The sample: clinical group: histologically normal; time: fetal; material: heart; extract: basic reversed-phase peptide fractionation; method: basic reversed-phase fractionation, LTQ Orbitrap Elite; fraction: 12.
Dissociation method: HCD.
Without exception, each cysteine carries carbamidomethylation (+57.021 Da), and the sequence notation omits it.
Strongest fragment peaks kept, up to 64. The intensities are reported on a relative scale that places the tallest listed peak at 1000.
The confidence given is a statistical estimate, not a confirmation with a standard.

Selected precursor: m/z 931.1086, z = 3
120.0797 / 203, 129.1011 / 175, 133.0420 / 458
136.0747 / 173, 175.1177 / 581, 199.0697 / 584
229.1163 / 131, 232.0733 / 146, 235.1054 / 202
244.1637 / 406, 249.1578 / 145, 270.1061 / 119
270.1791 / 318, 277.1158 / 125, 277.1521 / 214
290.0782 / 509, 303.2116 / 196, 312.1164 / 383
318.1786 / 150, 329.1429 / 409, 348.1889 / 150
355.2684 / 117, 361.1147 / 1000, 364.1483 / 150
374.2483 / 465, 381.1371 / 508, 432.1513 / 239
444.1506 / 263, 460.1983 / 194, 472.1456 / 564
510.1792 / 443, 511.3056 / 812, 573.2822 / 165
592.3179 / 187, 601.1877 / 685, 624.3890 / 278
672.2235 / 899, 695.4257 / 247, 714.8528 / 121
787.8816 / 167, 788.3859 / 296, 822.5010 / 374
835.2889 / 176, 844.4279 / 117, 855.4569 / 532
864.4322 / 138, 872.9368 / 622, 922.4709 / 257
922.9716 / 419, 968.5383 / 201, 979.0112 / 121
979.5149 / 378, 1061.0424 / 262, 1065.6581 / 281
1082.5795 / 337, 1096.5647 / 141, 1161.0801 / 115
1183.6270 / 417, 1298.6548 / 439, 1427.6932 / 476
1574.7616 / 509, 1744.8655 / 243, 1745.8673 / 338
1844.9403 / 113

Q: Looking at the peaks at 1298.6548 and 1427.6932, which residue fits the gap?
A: For a gap of 129.0384, the match is glutamate (E), with residue mass 129.0426.

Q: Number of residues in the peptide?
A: Number of residues: 24.

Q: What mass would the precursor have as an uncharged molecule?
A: Mass (neutral) 2790.304 Da, computed as (m/z − 1.00728) × 3.

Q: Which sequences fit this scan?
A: (-17.03)-QEACEAYLVGLFEDTNLCAIHAKR
Est. probability: 99%

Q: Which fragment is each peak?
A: imm F 120.08; imm C(cam) 133.04; imm Y 136.07; y1+ 175.12; AC internal 232.07; AY internal 235.11; YL-CO internal 249.16; LVG internal 270.18; FE internal 277.12; YL internal 277.15; CE internal 290.08; y2+ 303.21; b3+ 312.12; GLF internal 318.18; AYL internal 348.19; EAC internal 361.11; EAY internal 364.15; y3+ 374.25; ACEA internal 432.15; a4+ 444.15; b4+ 472.15; y4+ 511.31; y10++ 592.32; b5+ 601.19; y5+ 624.39; b6+ 672.22; y6+ 695.43; y13++ 787.88; y13++ isotope 788.39; b7+ 835.29; y14++ 844.43; y7+ 855.46; y15++ 872.94; y16++ 922.47; y16++ isotope 922.97; y8+ 968.54; y17++ 979.01; y9+ 1082.58; y10+ 1183.63; y11+ 1298.65; y12+ 1427.69; y13+ 1574.76; y15+ 1744.87; y15+ isotope 1745.87

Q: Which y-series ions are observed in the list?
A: y1, y2, y3, y4, y5, y6, y7, y8, y9, y10, y11, y12, y13, y14, y15, y16 and y17.

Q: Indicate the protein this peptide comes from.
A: Histone H3.1 (H3C1, P68431), residues 94 to 117.